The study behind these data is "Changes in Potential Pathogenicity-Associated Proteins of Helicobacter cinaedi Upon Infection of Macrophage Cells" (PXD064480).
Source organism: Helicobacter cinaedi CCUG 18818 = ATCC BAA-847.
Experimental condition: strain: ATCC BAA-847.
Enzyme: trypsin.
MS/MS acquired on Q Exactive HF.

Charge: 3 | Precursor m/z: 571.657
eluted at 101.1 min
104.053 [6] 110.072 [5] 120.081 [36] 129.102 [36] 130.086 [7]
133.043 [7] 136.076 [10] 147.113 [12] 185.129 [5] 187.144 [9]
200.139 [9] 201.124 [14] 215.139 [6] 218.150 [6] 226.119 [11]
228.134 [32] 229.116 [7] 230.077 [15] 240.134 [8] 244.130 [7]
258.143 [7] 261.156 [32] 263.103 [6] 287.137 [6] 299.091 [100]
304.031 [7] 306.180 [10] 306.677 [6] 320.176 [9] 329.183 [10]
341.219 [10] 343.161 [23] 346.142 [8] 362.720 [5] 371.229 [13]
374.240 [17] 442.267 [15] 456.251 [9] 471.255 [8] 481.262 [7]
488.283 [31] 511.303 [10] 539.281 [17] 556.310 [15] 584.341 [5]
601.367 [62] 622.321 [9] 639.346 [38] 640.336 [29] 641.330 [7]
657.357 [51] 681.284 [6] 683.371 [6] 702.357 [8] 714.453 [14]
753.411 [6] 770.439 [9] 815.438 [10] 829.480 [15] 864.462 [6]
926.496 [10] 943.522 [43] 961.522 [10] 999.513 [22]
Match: KEIANTLNDILNLNK
Reliability: confident
Mods: none
Chemical formula: C74H129N21O25
Monoisotopic mass: 1711.9468 Da
Matched intensity: 67%
Cleavages seen: 13 of 14
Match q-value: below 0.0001
Order not fixed by the main ion series: K1-E2
Fragment assignments: 147.11 -> y1, 261.16 -> y2, 374.24 -> y3, 488.28 -> y4, 601.37 -> y5, 714.45 -> y6, 829.48 -> y7, 943.52 -> y8, 258.14 -> b2, 371.23 -> b3, 442.27 -> b4, 556.31 -> b5, 657.36 -> b6, 329.18 -> b6²⁺, 770.44 -> b7, 999.51 -> b9, 129.10 -> y1-H2O, 130.09 -> y1-NH3, 244.13 -> y2-NH3, 471.26 -> y4-NH3, 584.34 -> y5-NH3, 926.50 -> y8-NH3, 240.13 -> b2-H2O, 539.28 -> b5-NH3, 639.35 -> b6-H2O, 640.34 -> b6-NH3, 320.18 -> b6-H2O²⁺, 753.41 -> b7-NH3, 185.13 -> int IA, 187.14 -> int TL-CO, 200.14 -> int LN-CO, 215.14 -> int TL, 228.13 -> int LN, 230.08 -> int ND, 287.14 -> int ANT, 341.22 -> int ILN, 343.16 -> int LND